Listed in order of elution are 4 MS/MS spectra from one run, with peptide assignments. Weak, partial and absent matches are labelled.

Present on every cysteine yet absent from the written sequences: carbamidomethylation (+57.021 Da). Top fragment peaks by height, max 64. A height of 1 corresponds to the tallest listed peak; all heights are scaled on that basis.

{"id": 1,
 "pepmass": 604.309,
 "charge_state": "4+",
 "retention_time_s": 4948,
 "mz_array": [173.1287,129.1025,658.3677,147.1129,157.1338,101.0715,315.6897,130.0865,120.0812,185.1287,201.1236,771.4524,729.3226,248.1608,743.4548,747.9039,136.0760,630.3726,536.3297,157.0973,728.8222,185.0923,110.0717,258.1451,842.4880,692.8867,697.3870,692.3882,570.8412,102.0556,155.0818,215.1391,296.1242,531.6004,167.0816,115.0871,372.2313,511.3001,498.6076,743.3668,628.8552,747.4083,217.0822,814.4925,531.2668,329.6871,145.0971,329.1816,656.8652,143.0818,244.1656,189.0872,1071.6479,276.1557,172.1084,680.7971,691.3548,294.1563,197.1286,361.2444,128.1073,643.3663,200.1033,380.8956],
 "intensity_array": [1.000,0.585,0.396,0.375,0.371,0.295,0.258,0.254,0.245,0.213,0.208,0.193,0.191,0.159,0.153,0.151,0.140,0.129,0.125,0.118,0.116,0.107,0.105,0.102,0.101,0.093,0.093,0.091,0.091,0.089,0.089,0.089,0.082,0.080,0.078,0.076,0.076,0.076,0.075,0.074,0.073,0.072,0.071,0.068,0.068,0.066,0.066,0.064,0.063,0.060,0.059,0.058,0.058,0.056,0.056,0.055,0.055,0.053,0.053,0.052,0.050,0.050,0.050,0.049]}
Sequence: LAPGRSLFIPSESSYDRCVEK isolated at M+3
P(correct): 90%
What each peak is: 147.1129 -> y1; 276.1557 -> y2; 691.3548 -> y5; 728.8222 -> y12^2+; 185.1287 -> b2; 842.4880 -> b8; 129.1025 -> y1-18; 130.0865 -> y1-17; 258.1451 -> y2-18; 157.1338 -> a2; 814.4925 -> a8; 511.3001 -> int. PGRSL; 658.3677 -> int. PGRSLF; 102.0556 -> imm. E; 120.0812 -> imm. F; 136.0760 -> imm. Y; 729.3226 -> y12^2+ iso1

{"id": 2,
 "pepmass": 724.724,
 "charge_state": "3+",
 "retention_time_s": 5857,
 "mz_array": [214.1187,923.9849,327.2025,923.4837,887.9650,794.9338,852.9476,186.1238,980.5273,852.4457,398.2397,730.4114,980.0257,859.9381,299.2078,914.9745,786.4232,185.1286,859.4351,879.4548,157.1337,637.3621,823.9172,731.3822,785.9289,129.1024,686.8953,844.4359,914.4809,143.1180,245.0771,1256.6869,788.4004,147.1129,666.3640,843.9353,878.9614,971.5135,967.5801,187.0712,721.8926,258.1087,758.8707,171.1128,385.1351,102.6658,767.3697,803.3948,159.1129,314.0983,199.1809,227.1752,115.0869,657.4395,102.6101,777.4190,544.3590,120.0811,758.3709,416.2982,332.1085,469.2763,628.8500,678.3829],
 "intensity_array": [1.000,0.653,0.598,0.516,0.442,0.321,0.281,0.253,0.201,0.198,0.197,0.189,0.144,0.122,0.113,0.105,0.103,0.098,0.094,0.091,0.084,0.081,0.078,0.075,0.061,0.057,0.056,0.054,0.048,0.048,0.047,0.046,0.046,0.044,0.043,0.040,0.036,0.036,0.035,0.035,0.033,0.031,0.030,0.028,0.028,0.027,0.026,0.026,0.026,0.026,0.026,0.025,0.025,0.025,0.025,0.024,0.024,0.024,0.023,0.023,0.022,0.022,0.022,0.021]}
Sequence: [Carbamyl]-GILAADESVGTMGNRLQRIK
P(correct): 90%
What each peak is: 147.1129 -> y1; 416.2982 -> y3; 544.3590 -> y4; 657.4395 -> y5; 637.3621 -> y11^2+; 686.8953 -> y12^2+; 730.4114 -> y13^2+; 794.9338 -> y14^2+; 852.4457 -> y15^2+; 887.9650 -> y16^2+; 923.4837 -> y17^2+; 980.0257 -> y18^2+; 214.1187 -> b2; 327.2025 -> b3; 398.2397 -> b4; 469.2763 -> b5; 758.3709 -> b15^2+; 129.1024 -> y1-18; 967.5801 -> y8-17; 1256.6869 -> y11-17; 628.8500 -> y11-17^2+; 678.3829 -> y12-17^2+; 721.8926 -> y13-17^2+; 785.9289 -> y14-18^2+; 786.4232 -> y14-17^2+; 843.9353 -> y15-17^2+; 878.9614 -> y16-18^2+; 879.4548 -> y16-17^2+; 914.4809 -> y17-18^2+; 914.9745 -> y17-17^2+; 971.5135 -> y18-17^2+; 186.1238 -> a2; 299.2078 -> a3; 157.1337 -> int. LA-28; 185.1286 -> int. LA; 187.0712 -> int. AD; 199.1809 -> int. IL-28; 227.1752 -> int. IL; 245.0771 -> int. DE; 258.1087 -> int. AAD; 314.0983 -> int. DES-18; 332.1085 -> int. DES; 758.8707 -> b15^2+ iso1; 844.4359 -> y15-17^2+ iso1; 852.9476 -> y15^2+ iso1; 923.9849 -> y17^2+ iso1; 980.5273 -> y18^2+ iso1

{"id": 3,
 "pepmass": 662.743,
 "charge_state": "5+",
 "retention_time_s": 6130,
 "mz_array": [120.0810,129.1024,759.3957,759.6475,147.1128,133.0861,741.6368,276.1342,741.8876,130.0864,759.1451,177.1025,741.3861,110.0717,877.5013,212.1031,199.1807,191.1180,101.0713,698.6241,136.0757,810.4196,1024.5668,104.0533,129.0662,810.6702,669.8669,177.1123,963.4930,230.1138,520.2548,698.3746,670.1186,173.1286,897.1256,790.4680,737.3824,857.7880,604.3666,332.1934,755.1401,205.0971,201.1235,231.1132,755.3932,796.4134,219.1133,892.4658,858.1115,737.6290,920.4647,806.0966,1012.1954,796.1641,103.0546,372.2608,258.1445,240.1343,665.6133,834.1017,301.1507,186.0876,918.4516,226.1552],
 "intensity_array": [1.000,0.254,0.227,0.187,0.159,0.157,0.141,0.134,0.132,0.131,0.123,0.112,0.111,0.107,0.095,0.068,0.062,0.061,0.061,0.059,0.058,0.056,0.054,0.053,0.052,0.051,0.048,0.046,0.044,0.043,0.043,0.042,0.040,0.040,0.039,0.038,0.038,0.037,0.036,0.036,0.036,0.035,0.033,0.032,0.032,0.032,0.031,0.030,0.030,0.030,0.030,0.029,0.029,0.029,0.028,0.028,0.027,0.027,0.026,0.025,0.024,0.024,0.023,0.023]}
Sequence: AGFAGDDAPRAVFPSIVGRPRHQGVMVGMGQK isolated at M+1
P(correct): 55%
What each peak is: 147.1128 -> y1; 332.1934 -> y3; 520.2548 -> y5; 129.0662 -> b2; 276.1342 -> b3; 129.1024 -> y1-18; 130.0864 -> y1-17; 258.1445 -> y2-17; 101.0713 -> a2; 104.0533 -> imm. M; 110.0717 -> imm. H; 120.0810 -> imm. F

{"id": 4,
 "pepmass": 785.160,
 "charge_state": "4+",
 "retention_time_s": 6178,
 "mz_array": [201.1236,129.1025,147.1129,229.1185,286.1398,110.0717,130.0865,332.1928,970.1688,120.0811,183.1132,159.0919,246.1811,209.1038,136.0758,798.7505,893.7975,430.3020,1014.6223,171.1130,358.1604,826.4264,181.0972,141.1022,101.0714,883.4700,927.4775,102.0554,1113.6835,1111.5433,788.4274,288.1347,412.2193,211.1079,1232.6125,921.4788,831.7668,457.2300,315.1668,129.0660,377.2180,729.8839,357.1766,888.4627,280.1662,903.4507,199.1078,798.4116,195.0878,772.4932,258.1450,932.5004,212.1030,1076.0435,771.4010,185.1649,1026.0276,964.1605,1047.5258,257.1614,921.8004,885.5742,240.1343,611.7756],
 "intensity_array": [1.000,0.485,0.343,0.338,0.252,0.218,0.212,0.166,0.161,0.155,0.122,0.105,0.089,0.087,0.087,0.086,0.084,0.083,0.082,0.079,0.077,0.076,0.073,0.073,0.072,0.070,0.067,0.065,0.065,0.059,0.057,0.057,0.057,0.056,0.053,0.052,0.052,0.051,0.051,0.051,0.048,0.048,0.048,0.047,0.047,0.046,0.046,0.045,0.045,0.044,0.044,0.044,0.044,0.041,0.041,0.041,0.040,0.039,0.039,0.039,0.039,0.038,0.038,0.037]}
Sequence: KTFPTVNPTTGEVIGHVAEGDRADVDLAVK isolated at M+1
P(correct): 25%
Alternatives: KTFPTVN[Deamidated]PTTGEVIGHVAEGDRADVDLAVK (10%)
What each peak is for the leading candidate: 147.1129 -> y1; 246.1811 -> y2; 430.3020 -> y4; 826.4264 -> y16^2+; 932.5004 -> y18^2+; 888.4627 -> y26^3+; 377.2180 -> b3; 788.4274 -> b7; 1076.0435 -> b21^2+; 129.1025 -> y1-18; 130.0865 -> y1-17; 771.4010 -> b7-17; 286.1398 -> int. GEV; 315.1668 -> int. TVN; 357.1766 -> int. PTTG; 412.2193 -> int. PTVN; 102.0554 -> imm. E; 110.0717 -> imm. H; 120.0811 -> imm. F

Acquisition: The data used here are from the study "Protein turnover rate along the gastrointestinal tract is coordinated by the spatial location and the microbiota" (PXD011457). Sample from Mus musculus. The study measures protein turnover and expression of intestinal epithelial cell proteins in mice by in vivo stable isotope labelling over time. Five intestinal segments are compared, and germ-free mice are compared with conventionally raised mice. The sample: fraction: SAX fraction pH 11. Proteolysis was carried out with trypsin. Fragmented using HCD.